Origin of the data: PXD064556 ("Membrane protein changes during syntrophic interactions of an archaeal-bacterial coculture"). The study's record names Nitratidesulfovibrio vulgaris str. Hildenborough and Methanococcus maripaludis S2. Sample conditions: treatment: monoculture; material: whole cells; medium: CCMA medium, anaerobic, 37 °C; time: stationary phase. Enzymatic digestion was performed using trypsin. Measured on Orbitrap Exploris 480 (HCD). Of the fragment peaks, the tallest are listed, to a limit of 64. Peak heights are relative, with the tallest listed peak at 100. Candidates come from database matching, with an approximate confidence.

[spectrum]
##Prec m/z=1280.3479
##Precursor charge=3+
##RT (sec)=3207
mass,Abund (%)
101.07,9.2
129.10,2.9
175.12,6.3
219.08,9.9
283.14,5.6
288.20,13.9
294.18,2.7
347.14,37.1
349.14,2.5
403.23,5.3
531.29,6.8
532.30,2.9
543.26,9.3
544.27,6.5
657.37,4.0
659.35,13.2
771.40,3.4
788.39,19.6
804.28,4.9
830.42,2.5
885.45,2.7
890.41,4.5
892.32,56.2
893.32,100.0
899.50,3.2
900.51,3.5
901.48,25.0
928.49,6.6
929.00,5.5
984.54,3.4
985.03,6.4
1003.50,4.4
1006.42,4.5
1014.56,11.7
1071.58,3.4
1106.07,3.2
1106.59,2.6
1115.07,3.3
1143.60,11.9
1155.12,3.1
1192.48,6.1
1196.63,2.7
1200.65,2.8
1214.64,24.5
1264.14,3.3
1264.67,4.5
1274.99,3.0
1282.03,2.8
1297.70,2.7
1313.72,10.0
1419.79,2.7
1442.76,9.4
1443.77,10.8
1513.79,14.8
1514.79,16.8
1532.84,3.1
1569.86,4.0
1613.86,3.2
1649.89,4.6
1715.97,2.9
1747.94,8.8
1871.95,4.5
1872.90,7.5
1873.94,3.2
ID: M[+15.9949]AQPVSM[+15.9949]IINKPLITANIGDSVAEVAEILEQQDIR
Est. probability: 0.99
Alternatives: none found
Formula: C165H280N44O56S2 | Share of listed intensity explained: 51% | Cleavages seen: 20 of 34 | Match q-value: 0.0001 | From protein: CBS domain-containing protein (MMP1016, Q6LYH5) | Protein positions: 201-235 | Species: Methanococcus maripaludis | Neutral mass: 3838.022 Da | Stretches of unproven order: M1-A2, P4-V5, S6-I8, N10-K11, P12-I18, G19-V22
Peak labels: 101.07 = imm(Q), 175.12 = y1, 219.08 = b2, 283.14 = b3-CH4SO, 288.20 = y2, 347.14 = b3, 403.23 = y3, 531.29 = y4, 543.26 = b5, 657.37 = y11^2, 659.35 = y5, 788.39 = y6, 890.41 = b8, 901.48 = y7, 984.54 = b18^2, 1003.50 = b9, 1014.56 = y8, 1143.60 = y9, 1155.12 = b22-NH3^2, 1196.63 = y10-H2O, 1214.64 = y10, 1297.70 = y24^2, 1313.72 = y11, 1442.76 = y12, 1443.77 = y12+i, 1513.79 = y13, 1514.79 = y13+i, 1871.95 = y17